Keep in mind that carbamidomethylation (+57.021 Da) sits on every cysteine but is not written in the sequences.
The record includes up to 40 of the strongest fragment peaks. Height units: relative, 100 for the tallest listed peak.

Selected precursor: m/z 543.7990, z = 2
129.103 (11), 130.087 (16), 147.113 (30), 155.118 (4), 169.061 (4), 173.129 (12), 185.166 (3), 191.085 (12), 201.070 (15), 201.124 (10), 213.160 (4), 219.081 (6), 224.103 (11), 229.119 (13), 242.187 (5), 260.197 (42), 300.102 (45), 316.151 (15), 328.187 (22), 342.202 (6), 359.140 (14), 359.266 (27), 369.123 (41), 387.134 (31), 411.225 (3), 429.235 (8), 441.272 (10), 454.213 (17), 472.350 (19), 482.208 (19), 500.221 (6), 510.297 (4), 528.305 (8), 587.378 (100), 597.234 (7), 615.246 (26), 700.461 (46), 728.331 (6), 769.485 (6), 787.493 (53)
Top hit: [-17.0265]-QGMSLDIVLK
Confidence: firm, 99%
Modified residues: cyclisation to pyroglutamate on the N-terminus | Precursor mass error: +4.0 ppm | Intensity explained: 94% | Protein match: PRKCA-binding protein (PICK1, Q9NRD5) | Protein positions: 110-119 | Stretches of unproven order: Q1-G2
What each peak is:
| m/z | ion |
|---|---|
| 129.10 | y1-H2O |
| 130.09 | y1-NH3 |
| 147.11 | y1 |
| 169.06 | b2 |
| 173.13 | int(SL-CO) |
| 185.17 | int(IV-CO) |
| 191.09 | int(MS-CO) |
| 201.07 | int(MS-H2O) |
| 201.12 | int(SL) |
| 213.16 | int(IV) |
| 219.08 | int(MS) |
| 229.12 | int(LD) |
| 242.19 | y2-H2O |
| 260.20 | y2 |
| 300.10 | b3 |
| 316.15 | int(SLD) |
| 328.19 | int(DIV) |
| 342.20 | int(LDI) |
| 359.14 | a4 |
| 359.27 | y3 |
| 369.12 | b4-H2O |
| 387.13 | b4 |
| 429.24 | int(SLDI) |
| 441.27 | int(LDIV) |
| 472.35 | y4 |
| 482.21 | b5-H2O |
| 500.22 | b5 |
| 587.38 | y5 |
| 597.23 | b6-H2O |
| 615.25 | b6 |
| 700.46 | y6 |
| 728.33 | b7 |
| 769.49 | y7-H2O |
| 787.49 | y7 |

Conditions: Source organism: Homo sapiens. For digestion, trypsin was used. Ions fragmented via HCD.